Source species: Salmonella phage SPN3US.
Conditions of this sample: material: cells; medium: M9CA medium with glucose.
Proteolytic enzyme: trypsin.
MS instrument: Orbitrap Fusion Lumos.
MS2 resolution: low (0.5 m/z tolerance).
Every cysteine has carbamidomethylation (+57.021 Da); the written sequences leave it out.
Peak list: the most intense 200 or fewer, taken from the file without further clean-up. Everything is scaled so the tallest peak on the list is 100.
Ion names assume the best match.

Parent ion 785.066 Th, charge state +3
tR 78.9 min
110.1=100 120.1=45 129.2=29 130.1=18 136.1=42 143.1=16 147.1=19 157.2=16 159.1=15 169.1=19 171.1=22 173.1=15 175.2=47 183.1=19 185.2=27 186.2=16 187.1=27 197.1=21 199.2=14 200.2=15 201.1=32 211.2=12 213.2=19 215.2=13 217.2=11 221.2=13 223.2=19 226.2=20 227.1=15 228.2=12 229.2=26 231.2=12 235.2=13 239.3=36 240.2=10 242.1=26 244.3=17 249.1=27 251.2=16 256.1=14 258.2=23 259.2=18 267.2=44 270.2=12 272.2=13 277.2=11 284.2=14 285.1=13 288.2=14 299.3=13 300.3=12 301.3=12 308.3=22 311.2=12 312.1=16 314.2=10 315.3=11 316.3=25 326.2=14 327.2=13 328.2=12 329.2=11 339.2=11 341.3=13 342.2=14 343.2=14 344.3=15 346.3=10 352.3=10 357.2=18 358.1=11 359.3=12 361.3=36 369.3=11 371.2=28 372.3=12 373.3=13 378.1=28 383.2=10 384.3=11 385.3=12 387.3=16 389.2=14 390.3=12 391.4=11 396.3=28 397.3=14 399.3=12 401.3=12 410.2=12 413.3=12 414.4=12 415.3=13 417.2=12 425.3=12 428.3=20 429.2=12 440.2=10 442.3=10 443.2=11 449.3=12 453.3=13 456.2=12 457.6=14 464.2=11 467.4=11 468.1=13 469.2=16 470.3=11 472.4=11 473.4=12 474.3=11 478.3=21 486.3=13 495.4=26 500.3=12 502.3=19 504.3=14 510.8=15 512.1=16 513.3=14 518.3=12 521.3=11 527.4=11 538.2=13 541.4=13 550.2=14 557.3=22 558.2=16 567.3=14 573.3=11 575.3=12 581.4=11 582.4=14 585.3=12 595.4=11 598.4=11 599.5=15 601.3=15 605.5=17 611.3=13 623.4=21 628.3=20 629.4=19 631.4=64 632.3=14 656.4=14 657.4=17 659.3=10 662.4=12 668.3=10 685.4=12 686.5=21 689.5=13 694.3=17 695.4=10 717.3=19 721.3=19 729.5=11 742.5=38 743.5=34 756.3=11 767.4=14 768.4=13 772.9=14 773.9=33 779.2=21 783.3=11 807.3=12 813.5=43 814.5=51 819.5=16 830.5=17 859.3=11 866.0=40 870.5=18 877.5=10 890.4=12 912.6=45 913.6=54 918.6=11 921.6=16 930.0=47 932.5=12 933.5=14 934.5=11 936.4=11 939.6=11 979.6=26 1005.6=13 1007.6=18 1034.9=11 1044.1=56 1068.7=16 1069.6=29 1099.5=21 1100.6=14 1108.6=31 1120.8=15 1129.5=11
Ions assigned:
m/z 110.1: imm H
m/z 120.1: imm F
m/z 175.2: y1
m/z 239.3: a2
m/z 267.2: b2
m/z 361.3: y5^2
m/z 396.3: b3
m/z 478.3: y3
m/z 495.4: b4
m/z 623.4: b5
m/z 631.4: y11^2
m/z 694.3: b6
m/z 695.4: b6 M+1
m/z 773.9: y14^2
m/z 866.0: y16^2
m/z 930.0: y17^2
m/z 1044.1: y19^2
m/z 1108.6: y20^2
First choice: HEEVQALLGDAGIIADQDRFR
Probability correct: 99%
Calculated mass: 2352.1822 Da; Intensity explained: 20%; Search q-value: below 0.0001